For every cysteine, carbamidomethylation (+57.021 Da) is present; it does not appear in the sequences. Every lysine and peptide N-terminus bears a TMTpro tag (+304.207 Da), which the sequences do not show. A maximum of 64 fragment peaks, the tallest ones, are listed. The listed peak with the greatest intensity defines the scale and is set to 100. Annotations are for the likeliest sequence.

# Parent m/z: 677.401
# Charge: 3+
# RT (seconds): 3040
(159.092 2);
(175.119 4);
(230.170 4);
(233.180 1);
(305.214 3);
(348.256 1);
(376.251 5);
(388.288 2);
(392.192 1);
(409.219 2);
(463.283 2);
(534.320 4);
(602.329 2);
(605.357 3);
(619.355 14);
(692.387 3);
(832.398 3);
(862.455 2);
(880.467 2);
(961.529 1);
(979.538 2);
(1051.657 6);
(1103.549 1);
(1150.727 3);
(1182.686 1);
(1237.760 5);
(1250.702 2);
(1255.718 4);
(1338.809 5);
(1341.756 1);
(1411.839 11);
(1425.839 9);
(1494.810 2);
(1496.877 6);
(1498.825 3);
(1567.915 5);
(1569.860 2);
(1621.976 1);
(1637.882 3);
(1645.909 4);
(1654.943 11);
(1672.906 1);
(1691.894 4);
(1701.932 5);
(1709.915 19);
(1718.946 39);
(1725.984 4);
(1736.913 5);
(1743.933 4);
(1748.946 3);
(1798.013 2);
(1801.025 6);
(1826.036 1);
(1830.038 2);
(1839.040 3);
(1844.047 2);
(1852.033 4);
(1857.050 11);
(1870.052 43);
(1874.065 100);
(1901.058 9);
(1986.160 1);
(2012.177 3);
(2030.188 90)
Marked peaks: 175.119: y1; 409.219: y3; 619.355: y5; 1051.657: y6; 1150.727: y7; 1237.760: y8; 1338.809: y9; 1425.839: y10; 1496.877: y11; 1567.915: y12; 1654.943: y13; 376.251: b1; 463.283: b2; 534.320: b3; 605.357: b4; 692.387: b5; 880.467: b7; 979.538: b8; 1411.839: b9; 1621.976: b11; 392.192: y3-NH3; 602.329: y5-NH3; 862.455: b7-H2O; 961.529: b8-H2O; 1839.040: b13-NH3; 348.256: a1; 2030.188: p; 305.214: tag ion
Assignment: ASAASTSVKPIFSR
Certainty: confident
Modified residues: only the fixed ones
Monoisotopic mass: 2029.1817 Da
Explained intensity: 40%
Source protein: NADH dehydrogenase [ubiquinone] 1 alpha subcomplex subunit 6 (Ndufa6, D4A3V2)
Position in protein: 12-25
Taxon: Rattus norvegicus
Specificity: one end was not made by the enzyme
Residues whose order the peaks leave open: P10-I11, F12-S13

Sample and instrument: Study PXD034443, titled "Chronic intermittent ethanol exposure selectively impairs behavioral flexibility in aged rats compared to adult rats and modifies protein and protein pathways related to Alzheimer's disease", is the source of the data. Sample organism: Rattus norvegicus. The sample: material: hippocampus; time: young adult (8 weeks old at start); tmt mix: ethanol gavage and water gavage rats; fraction: 16. For digestion, trypsin was used. MS used: Q Exactive HF.